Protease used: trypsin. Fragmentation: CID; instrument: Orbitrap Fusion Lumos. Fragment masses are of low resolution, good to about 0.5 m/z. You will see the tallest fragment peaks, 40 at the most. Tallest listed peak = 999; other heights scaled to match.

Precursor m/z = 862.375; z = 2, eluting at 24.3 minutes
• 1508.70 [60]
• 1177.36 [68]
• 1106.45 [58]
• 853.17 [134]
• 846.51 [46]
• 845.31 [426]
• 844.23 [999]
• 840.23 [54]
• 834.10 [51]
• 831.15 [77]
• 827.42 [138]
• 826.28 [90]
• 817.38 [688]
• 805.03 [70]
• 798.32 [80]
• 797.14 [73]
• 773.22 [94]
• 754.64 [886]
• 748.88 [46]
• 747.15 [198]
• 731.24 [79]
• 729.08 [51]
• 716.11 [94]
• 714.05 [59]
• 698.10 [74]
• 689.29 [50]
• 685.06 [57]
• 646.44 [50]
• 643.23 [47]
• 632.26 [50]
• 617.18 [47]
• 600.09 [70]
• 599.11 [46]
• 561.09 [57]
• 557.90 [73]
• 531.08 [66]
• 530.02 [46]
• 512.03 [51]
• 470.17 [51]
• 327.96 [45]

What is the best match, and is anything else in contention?
NTPYAAQM(ox)AAQDC(nem)AK 99%

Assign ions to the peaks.
530.02,b5-NH3
561.09,y4
600.09,b6-H2O
689.29,y5
729.08,b7-NH3
754.64,y13²⁺
831.15,y7
853.17,prec-H2O²⁺
1106.45,y9
1177.36,y10
1508.70,y13

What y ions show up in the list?
y4, y5, y7, y9, y10 and y13.

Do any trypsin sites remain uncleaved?
The peptide contains none.

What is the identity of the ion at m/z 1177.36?
m/z 1177.36: y10, the last 10 residues (AQMAAQDCAK), charge 1+.